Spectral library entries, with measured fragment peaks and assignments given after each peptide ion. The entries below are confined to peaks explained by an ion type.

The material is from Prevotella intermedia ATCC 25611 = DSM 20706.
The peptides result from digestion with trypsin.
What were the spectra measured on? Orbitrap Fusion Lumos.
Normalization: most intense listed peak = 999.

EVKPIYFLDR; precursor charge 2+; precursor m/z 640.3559
```
* 923.498	999 y(7)
* 713.362	142 y(5)
* 631.351	140 p-18^2
* 526.301	123 y(8)^2
* 175.119	102 y(1)
* 201.124	85 a(2)
* 826.446	71 y(6)
* 462.254	62 y(7)^2
* 1051.593	58 y(8)
* 550.299	46 y(4)
* 183.149	32 internal PI-28
* 211.144	22 internal PI
* 228.171	22 internal VK
* 906.474	21 y(7)-17
* 517.792	20 y(8)-17^2
* 403.230	20 y(3)
* 374.208	18 internal PIY
* 229.119	16 b(2)
* 436.256	16 b(4)-18
* 549.340	15 b(5)-18
* 521.276	14 internal PIYF
* 339.203	14 b(3)-18
* 749.386	13 internal PIYFLD
* 517.295	12 y(8)-18^2
* 211.108	12 b(2)-18
* 290.146	11 y(2)
```
Assignment confidence: near certain

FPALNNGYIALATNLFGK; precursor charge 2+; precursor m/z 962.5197
```
* 316.166	999 b(3)
* 351.203	939 y(3)
* 245.128	798 b(2)
* 204.134	626 y(2)
* 934.537	565 y(9)
* 863.502	509 y(8)
* 679.378	494 y(6)
* 217.133	490 a(2)
* 169.097	479 internal PA
* 1047.621	458 y(10)
* 750.417	444 y(7)
* 401.254	415 a(4)
* 1061.541	402 b(10)
* 282.181	396 internal PAL
* 1267.706	392 y(12)
* 464.287	331 y(4)
* 120.081	312 imm(F)
* 396.225	311 internal PALN
* 147.113	281 y(1)
* 543.294	279 b(5)
* 129.102	254 y(1)-18
* 429.250	250 b(4)
* 1495.784	242 y(14)
* 1381.743	241 y(13)
* 578.331	237 y(5)
* 990.503	227 b(9)
* 216.098	205 internal TN
* 1044.516	202 b(10)-17
* 1157.599	195 b(11)-17
* 697.331	184 b(7)-17
* 1210.681	176 y(11)
* 515.297	175 a(5)
* 186.124	165 y(2)-18
* 860.394	153 b(8)-17
* 1608.867	146 y(15)
* 640.313	143 b(6)-17
* 287.135	130 internal ATN
* 141.102	120 internal PA-28
* 329.182	119 internal TNL
```
Assignment confidence: very likely